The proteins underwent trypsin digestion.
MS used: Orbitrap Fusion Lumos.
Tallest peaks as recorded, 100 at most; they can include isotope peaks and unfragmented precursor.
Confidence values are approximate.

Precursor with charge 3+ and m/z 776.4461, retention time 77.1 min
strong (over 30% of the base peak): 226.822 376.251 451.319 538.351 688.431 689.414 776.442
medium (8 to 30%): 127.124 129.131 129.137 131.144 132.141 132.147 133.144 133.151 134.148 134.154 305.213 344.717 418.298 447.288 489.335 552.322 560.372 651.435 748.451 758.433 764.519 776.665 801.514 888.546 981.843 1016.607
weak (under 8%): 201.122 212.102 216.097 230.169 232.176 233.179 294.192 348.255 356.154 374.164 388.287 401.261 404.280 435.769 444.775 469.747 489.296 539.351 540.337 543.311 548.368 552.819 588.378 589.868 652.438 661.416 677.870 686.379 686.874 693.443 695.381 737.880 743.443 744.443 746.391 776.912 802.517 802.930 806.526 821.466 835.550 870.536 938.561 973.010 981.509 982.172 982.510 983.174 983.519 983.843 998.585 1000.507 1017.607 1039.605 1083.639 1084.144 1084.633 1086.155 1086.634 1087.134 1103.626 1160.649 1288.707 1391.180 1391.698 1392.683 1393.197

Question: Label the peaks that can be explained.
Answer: 127.124: reporter ion, 129.131: reporter ion, 129.137: reporter ion, 131.144: reporter ion, 132.141: reporter ion, 132.147: reporter ion, 133.144: reporter ion, 133.151: reporter ion, 134.148: reporter ion, 134.154: reporter ion, 201.122: IS internal, 216.097: SQ internal, 305.213: intact tag, 348.255: a1, 374.164: SGQT internal, 376.251: b1, 447.288: b2, 451.319: y1, 538.351: y2, 539.351: y2 isotope, 560.372: b3, 651.435: y3, 652.438: y3 isotope, 688.431: b4, 764.519: y4, 776.442: p(3+), 801.514: b5, 802.517: b5 isotope, 835.550: y5, 870.536: b6-H2O, 888.546: b6, 938.561: y6, 998.585: b7-H2O, 1016.607: b7, 1017.607: b7 isotope, 1039.605: y7, 1160.649: b9, 1288.707: b10

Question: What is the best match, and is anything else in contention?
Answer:
1) (+304.21)-AALQISQSGQTCALLSK(+304.21): 99%

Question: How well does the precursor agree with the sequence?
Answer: Compared with the calculated m/z (776.4465), the error amounts to -0.5 ppm.

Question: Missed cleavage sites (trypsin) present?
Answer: No, none.